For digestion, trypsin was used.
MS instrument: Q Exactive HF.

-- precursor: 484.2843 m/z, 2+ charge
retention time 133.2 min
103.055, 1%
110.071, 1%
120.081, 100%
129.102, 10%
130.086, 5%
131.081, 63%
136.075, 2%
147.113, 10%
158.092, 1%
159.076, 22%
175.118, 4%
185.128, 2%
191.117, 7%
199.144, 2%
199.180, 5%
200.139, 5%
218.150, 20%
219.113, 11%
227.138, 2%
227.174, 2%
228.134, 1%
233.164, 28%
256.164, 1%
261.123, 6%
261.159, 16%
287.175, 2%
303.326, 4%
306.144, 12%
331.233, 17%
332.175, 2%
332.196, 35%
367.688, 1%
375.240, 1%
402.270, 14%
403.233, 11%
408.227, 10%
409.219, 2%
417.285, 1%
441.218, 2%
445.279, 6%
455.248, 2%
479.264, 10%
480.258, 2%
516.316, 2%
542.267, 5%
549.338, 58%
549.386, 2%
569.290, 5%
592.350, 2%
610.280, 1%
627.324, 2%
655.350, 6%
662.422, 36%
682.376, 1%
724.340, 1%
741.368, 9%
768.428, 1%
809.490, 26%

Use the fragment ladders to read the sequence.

The uncharged mass of the precursor at m/z 484.2843 (2+) is 966.554 Da.

y ions in order from the C-terminus, measured from water plus a proton (19.018):
y1 147.113: +128.095 = K
y2 218.150: +71.037 = A
y3 331.233: +113.083 = L/I
y4 402.270: +71.037 = A
y5 549.338: +147.068 = F
y6 662.422: +113.084 = L/I
y7 809.490: +147.068 = F
Final y -> MH+: 158.07 = a gap that fits A + S, or G + T (order open)

The b-ion series, read from the N-terminus, with a start of 1.007 (one proton):
b2 159.076: +158.069 = a gap that fits A + S, or G + T (order open)
b3 306.144: +147.068 = F

Result: (158.069 Da)FLFALAK, incomplete where a mass is shown. Read L as L or I.

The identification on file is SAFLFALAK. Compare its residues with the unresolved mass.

158.069 = SA (calculated 158.069)
Whole peptide: calculated 966.554 Da, measured 966.554.

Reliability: 99%
Annotation:
147.113  y1
218.150  y2
331.233  y3
402.270  y4
549.338  y5
662.422  y6
809.490  y7
159.076  b2
306.144  b3
129.102  y1-H2O
130.086  y1-NH3
200.139  y2-H2O
131.081  a2
185.128  int. AL
191.117  int. AF-CO
219.113  int. AF
233.164  int. FL-CO
256.164  int. ALA
261.159  int. FL
332.196  int. AFL
403.233  int. FALA
408.227  int. FLF
445.279  int. LFAL
479.264  int. AFLF
120.081  immonium F